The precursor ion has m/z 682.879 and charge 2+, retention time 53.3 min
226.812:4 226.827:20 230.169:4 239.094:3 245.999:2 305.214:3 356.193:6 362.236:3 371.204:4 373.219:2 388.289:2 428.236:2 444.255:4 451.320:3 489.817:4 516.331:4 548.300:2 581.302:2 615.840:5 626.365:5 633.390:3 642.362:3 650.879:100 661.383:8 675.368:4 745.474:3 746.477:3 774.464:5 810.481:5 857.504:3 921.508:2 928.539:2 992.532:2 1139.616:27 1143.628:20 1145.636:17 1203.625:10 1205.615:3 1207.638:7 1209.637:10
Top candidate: [TMTpro]-GEGLLM[Oxidation]APTR - 0.90
Theoretical neutral mass: 1363.7454 Da
Backbone bonds with an ion: 6 of 9
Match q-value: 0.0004
Protein: Acetyl-CoA acyltransferase (Bd2070, Q6MLE2)
Organism: Bdellovibrio bacteriovorus
Neutral mass: 1363.743 Da
Annotation:
m/z 305.214: cleaved tag
m/z 356.193: y_3-17
m/z 362.236: b_1
m/z 373.219: y_3
m/z 444.255: y_4
m/z 548.300: b_3
m/z 633.390: a_4
m/z 650.879: precursor-64^2
m/z 661.383: b_4
m/z 746.477: a_5
m/z 774.464: b_5
m/z 810.481: y_8-64
m/z 857.504: b_6-64
m/z 921.508: b_6
m/z 928.539: b_7-64
m/z 992.532: b_7

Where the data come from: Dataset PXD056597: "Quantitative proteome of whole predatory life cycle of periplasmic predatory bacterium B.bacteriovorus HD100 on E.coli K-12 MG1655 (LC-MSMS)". Sample species: Bdellovibrio bacteriovorus HD100. Experimental condition: strain: HD100 and K-12 MG1655; material: cell pellet; genotype: wild type; medium: Ca/HEPES buffer. The protein sample was treated with trypsin for digestion. Which instrument? Orbitrap Fusion Lumos.